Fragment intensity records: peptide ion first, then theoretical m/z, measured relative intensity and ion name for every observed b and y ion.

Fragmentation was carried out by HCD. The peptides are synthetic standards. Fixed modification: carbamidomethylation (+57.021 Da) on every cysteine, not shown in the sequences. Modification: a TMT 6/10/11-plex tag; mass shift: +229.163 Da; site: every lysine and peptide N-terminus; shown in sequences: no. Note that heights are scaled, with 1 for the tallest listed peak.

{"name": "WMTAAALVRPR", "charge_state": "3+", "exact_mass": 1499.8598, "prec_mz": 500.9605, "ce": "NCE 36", "masses": [175.1190, 272.1717, 320.7163, 391.7534, 416.2495, 428.2728, 477.7958, 527.3412, 543.3160, 547.2900, 615.3549, 640.4253, 648.3377, 663.8813, 711.4624, 719.3748, 782.4995, 790.4119, 861.4490], "heights": [0.83, 0.50, 0.17, 0.17, 0.33, 0.17, 0.17, 0.33, 0.67, 0.50, 0.33, 0.33, 0.50, 0.17, 0.33, 1.00, 0.17, 0.67, 0.50], "assignment": ["y1", "y2", "y5²⁺", "y7²⁺", "b1", "y3", "y9²⁺", "y4", "y10²⁺", "b2", "b9²⁺", "y5", "b3", "b10²⁺", "y6", "b4", "y7", "b5", "b6"]}

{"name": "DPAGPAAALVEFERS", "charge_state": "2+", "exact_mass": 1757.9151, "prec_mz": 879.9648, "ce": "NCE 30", "masses": [262.1510, 345.1971, 513.2870, 538.2620, 570.3085, 707.8699, 827.4435, 880.4726, 1246.6426, 1414.7325], "heights": [0.01, 0.16, 0.01, 0.02, 0.02, 0.02, 0.02, 1.00, 0.01, 0.05], "assignment": ["y2", "b1", "b3", "y4", "b4", "y14²⁺", "b14²⁺", "b8", "y12", "y14"]}

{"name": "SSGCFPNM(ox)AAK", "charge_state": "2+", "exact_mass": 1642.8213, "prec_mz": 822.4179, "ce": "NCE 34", "masses": [317.2022, 376.2757, 404.2343, 438.7442, 447.3128, 461.2557, 512.2784, 518.3500, 592.2937, 621.2864, 665.3854, 768.3548, 779.4283, 865.4075, 876.4811, 979.4505, 1023.5494, 1126.4858, 1183.5801, 1197.5229, 1240.6016, 1268.5601, 1327.6337], "heights": [0.40, 0.80, 0.28, 0.08, 0.48, 0.18, 0.03, 0.36, 0.02, 0.76, 0.06, 1.00, 0.04, 0.03, 0.34, 0.18, 0.06, 0.03, 0.02, 0.06, 0.03, 0.07, 0.02], "assignment": ["b1", "y1", "b2", "y6²⁺", "y2", "b3", "y7²⁺", "y3", "y8²⁺", "b4", "y4", "b5", "y5", "b6", "y6", "b7", "y7", "b8", "y8", "b9", "y9", "b10", "y10"]}